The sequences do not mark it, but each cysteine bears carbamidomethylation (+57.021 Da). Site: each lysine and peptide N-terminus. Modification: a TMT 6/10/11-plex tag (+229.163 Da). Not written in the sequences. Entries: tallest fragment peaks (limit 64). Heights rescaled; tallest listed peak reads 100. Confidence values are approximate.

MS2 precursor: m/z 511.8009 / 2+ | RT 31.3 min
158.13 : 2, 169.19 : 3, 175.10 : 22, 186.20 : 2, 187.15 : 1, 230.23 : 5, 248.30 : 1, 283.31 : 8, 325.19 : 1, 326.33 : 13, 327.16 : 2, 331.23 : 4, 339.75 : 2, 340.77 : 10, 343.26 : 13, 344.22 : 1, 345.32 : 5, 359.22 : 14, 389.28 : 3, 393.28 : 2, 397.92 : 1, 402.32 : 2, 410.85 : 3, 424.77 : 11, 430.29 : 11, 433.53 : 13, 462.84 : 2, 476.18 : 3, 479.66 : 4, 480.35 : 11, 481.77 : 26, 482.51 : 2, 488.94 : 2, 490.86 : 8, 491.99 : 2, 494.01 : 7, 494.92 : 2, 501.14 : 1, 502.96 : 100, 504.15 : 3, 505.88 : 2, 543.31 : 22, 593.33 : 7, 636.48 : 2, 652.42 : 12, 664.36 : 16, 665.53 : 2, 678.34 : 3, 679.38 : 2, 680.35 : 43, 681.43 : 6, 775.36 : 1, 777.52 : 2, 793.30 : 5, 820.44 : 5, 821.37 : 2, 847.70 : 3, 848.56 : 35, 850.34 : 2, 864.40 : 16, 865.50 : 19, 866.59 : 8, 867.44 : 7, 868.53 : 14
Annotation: {"y1-NH3": 158.13, "y1": 175.10, "a1": 331.23, "b4++": 340.77, "y3": 343.26, "b1": 359.22, "a2": 402.32, "b6++": 424.77, "b2": 430.29, "y4": 480.35, "p-H2O++": 502.96, "b3": 543.31, "y5": 593.33, "a4": 652.42, "y6": 664.36, "y6 isotope": 665.53, "b4": 680.35, "b4 isotope": 681.43, "b5": 777.52, "a6": 820.44, "b6": 848.56}
Match: EALHPAR [secure, 99%]
PTMs: only the fixed ones
Elemental formula: C42[13C]4H76N13[15N]O12
Mass error: +0.1 ppm
Share of listed intensity explained: 62%
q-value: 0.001
Organism: Paratrimastix pyriformis
Residues the ladder does not order: none

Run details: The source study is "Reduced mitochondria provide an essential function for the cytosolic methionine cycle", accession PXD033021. Sample source (organism): Paratrimastix pyriformis. The sample: material: cells; tmt channels: differential centrifugation subcellular fractions (LOPIT). The digestion used trypsin. Mass spectrometer Orbitrap Fusion, fragmentation CID. The fragment scans are low resolution (about ±0.5 m/z).